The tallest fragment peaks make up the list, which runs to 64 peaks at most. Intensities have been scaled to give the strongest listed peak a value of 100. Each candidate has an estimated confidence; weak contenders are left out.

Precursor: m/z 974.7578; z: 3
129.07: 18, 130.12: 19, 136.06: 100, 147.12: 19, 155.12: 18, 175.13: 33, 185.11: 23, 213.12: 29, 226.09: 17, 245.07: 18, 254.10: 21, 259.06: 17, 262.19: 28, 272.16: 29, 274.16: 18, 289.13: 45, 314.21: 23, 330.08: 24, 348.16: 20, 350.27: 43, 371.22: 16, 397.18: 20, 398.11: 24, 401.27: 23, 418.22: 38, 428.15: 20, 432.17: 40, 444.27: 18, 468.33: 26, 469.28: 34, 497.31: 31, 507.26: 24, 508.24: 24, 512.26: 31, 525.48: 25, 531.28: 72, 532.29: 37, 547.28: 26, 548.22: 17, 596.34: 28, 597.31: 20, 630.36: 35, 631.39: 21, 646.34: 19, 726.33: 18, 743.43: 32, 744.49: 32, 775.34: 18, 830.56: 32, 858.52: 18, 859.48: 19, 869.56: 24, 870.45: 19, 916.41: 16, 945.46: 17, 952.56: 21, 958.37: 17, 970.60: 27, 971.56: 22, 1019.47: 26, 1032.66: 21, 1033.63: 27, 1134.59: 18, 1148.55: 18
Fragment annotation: none made
Leading candidate: none found
Measured neutral mass: 2921.252 Da

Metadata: The specimen is from Mus musculus. The measurements were made on Orbitrap Fusion Lumos. Fragment tolerance: 0.5 m/z.